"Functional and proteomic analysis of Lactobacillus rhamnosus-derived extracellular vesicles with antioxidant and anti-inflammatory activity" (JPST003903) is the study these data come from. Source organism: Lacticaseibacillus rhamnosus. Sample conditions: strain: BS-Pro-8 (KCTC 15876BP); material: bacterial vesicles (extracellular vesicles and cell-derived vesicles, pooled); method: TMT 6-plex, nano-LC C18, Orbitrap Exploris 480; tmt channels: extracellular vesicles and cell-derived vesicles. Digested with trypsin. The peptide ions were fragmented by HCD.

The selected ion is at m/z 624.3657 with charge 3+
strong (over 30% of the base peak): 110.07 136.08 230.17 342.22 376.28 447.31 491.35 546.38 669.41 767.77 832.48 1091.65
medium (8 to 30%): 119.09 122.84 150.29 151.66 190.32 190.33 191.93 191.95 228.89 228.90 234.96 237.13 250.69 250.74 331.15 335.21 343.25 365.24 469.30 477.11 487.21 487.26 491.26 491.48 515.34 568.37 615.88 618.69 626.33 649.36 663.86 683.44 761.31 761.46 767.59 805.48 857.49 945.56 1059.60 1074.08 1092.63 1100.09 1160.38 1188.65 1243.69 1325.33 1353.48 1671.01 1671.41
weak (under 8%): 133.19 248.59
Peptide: (+229.16)-PAAVTYLNEHVAK(+229.16)
Confidence: near certain
Modifications: a TMT 6/10/11-plex tag on the N-terminus and a TMT 6/10/11-plex tag on K13
Elemental formula: C80[13C]8H141N19[15N]2O23
Error: +1.8 ppm
Explained intensity: 46%
Bond coverage: 10 of 12
Protein match: Iron-sulfur cluster biosynthesis family protein (BWR10_13745, A0A2A5L652)
Residues: 7-19
Fragment annotation:
mz,ion
376.28,y1
447.31,y2
546.38,y3
683.44,y4
342.22,y4(2+)
469.30,b3
568.37,b4
669.41,b5
832.48,b6
945.56,b7
1059.60,b8
1188.65,b9
618.69,parent-NH3(3+)
237.13,HV internal
110.07,H immonium
136.08,Y immonium
230.17,cleaved tag